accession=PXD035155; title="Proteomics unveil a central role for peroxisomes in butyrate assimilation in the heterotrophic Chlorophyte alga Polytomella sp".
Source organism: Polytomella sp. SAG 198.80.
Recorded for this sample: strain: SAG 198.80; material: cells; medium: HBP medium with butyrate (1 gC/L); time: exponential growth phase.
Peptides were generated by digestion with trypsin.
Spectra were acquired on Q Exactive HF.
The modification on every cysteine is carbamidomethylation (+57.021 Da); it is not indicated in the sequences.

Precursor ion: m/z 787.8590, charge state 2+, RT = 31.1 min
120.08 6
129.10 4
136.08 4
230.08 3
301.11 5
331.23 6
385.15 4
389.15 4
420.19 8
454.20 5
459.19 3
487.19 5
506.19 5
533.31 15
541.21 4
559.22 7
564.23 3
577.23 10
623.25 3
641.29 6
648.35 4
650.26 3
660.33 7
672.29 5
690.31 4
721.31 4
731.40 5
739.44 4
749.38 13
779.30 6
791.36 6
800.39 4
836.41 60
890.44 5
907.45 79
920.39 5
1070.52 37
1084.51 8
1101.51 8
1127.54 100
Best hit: ADGGFGYASTDMAALK
Assignment confidence: 0.99
Elemental formula: C68H103N17O24S | Monoisotopic mass: 1573.7083 Da | Mass error: -3.1 ppm | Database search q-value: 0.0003 | Source protein: arginine--tRNA ligase (PPAR00522_LOCUS6574, A0A6U0UU46) | Protein positions: 315-330
Assigned peaks: 331.23 y_3 | 533.31 y_5 | 749.38 y_7 | 836.41 y_8 | 907.45 y_9 | 1070.52 y_10 | 1127.54 y_11 | 301.11 b_4 | 129.10 y_1-H2O | 487.19 b_6-H2O | 650.26 b_7-H2O | 230.08 int DGG | 389.15 int DMAA | 120.08 imm F | 136.08 imm Y